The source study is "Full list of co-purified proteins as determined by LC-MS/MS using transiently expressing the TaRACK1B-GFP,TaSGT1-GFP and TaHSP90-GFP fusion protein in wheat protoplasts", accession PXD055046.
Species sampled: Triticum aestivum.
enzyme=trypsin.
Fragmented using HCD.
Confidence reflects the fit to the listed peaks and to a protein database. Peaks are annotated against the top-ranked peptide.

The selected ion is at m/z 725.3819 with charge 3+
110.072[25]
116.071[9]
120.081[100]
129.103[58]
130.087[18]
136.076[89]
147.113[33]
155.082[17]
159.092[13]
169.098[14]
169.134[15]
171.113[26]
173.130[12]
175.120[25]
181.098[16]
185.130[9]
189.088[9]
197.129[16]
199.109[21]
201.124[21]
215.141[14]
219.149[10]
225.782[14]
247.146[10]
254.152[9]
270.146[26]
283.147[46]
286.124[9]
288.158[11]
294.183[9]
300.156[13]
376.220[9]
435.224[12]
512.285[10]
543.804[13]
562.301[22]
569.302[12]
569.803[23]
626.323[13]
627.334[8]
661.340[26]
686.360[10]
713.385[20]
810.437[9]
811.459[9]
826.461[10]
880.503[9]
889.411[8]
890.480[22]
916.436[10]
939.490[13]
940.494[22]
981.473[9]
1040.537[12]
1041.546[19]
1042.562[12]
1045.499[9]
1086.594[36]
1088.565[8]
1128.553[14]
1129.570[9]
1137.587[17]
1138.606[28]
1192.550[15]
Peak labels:
ion	m/z
y1	147.113
y3	376.220
y4	562.301
y7	890.480
y9	1086.594
y9++	543.804
y12++	686.360
b2	189.088
b3	288.158
b4	435.224
y1-H2O	129.103
y1-NH3	130.087
b3-H2O	270.146
b10-H2O	939.490
int(PGM)	286.124
Imm-F	120.081
Imm-W	159.092
Ranking:
#1 STVFVAPTPGMPVSQIWTQK	90%
Formula: C100H156N24O28S
Calculated mass: 2173.1242 Da
Error: -0.1 ppm
Share of listed intensity explained: 35%
Bonds covered: 9 of 19
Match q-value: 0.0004